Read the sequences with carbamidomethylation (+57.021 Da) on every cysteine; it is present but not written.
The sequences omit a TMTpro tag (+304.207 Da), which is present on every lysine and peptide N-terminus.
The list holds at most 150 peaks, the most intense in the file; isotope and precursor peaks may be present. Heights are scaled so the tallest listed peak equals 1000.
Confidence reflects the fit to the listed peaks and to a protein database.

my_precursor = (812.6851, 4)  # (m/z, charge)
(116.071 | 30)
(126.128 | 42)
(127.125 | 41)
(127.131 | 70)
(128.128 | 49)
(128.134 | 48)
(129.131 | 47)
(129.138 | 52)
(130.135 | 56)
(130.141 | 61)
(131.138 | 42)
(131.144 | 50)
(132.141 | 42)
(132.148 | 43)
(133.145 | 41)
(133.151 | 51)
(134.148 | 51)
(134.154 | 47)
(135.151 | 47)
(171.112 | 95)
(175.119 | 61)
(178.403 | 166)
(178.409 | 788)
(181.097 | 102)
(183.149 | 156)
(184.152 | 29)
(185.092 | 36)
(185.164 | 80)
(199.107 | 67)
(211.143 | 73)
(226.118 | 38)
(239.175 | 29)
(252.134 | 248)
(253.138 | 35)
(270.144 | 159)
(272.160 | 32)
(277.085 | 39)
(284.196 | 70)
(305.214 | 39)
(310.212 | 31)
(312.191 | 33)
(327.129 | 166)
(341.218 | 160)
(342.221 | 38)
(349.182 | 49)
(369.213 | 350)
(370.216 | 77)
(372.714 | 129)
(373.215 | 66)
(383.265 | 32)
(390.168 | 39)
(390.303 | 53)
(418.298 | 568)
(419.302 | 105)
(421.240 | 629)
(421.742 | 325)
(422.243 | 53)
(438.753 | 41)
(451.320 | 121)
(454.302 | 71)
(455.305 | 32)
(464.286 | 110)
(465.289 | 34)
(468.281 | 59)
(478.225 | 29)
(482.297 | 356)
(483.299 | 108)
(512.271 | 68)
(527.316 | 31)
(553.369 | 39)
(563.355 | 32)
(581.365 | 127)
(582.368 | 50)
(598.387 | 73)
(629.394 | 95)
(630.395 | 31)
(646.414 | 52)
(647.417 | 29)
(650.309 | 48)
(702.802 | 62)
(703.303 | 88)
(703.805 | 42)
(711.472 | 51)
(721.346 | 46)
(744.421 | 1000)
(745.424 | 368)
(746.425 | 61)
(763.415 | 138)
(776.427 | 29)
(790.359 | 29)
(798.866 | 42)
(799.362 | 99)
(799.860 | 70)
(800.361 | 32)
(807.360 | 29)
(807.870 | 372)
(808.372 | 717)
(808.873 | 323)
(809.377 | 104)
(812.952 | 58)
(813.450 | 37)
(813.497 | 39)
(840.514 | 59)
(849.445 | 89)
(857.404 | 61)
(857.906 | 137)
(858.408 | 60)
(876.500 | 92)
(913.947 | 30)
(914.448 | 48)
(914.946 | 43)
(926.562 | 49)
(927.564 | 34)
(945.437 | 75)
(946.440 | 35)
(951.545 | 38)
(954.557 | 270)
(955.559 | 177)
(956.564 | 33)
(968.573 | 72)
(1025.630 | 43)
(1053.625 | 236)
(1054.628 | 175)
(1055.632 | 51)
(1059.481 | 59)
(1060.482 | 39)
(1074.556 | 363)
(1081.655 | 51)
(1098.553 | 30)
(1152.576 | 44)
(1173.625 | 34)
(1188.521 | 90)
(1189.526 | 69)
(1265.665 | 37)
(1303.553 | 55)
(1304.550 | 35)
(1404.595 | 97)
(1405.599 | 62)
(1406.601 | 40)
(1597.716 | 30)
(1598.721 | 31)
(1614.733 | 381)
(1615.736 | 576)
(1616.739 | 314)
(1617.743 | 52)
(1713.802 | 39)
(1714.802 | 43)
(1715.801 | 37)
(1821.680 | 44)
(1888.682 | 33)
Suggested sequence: LPNDPLVPTAVLVPITDENHSATAESSR
Confidence in the match: 0.99
Elemental formula: C135[13C]7H232N36[15N]2O48 | Share of listed intensity explained: 64% | Bond coverage: 19 of 27 | From protein: Isoform 4 of Receptor-type tyrosine-protein phosphatase kappa (PTPRK, Q15262-4) | Organism: Homo sapiens | Precursor neutral mass: 3246.711 Da
Matched peaks:
b4 744.421
y8 808.372
y15 M+1 1615.736
b1 418.298
y15 1614.733
y15^2 807.870
b4 M+1 745.424
int. PTAVL 482.297
int. VPTA 369.213
y15 M+2 1616.739
b6 954.557
int. PTA-H2O 252.134
b7 1053.625
b6 M+1 955.559
b7 M+1 1054.628
int. PND 327.129
int. PTA 270.144
int. PTAVLV 581.365
int. PTAVL M+1 483.299
b1 M+1 419.302
y8 M+1 809.377
y15-NH3^2 799.362
y13 1404.595
b3 629.394
y11 1188.521
y13^2 M+1 703.303
int. VPTA M+1 370.216
y9 945.437
int. AVL 284.196
y15-NH3^2 M+1 799.860
reporter ion 127.131
y11 M+1 1189.526
y13 M+1 1405.599
y13^2 702.802
y1 175.119
y16^2 857.404
reporter ion 130.141
b4 M+2 746.425
y10 1059.481
reporter ion 130.135
y12 1303.553
a1 390.303
y15 M+3 1617.743
reporter ion 129.138
b7 M+2 1055.632
reporter ion 133.151
reporter ion 134.148
int. PTAVLV M+1 582.368
reporter ion 131.144
a6 926.562
reporter ion 128.128
y3 349.182
y6 650.309
y17^2 M+1 914.448
reporter ion 128.134
reporter ion 129.131
reporter ion 134.154
reporter ion 135.151
y7 721.346
y16 M+1 1714.802
reporter ion 132.148
y17^2 M+2 914.946
a7 1025.630
reporter ion 131.138
y13^2 M+2 703.805
reporter ion 126.128
y15-H2O^2 798.866
reporter ion 132.141
reporter ion 133.145
reporter ion 127.125
y13 M+2 1406.601
tag ion 305.214
y16 1713.802
y10 M+1 1060.482
y16 M+2 1715.801
y12 M+1 1304.550
y9 M+1 946.440
int. PTA-H2O M+1 253.138
a6 M+1 927.564
b6 M+2 956.564
int. PIT 312.191
int. TAV 272.160
int. AVLV 383.265
y15-NH3^2 M+2 800.361
int. PLV 310.212
y15-NH3 M+1 1598.721
b3 M+1 630.395
y15-NH3 1597.716
y17^2 913.947
y4 478.225

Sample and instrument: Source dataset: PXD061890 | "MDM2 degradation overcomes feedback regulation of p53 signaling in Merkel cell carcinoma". The specimen is from Homo sapiens. The proteins had been digested by trypsin. Tandem mass spectra were obtained on Orbitrap Fusion Lumos by means of HCD fragmentation.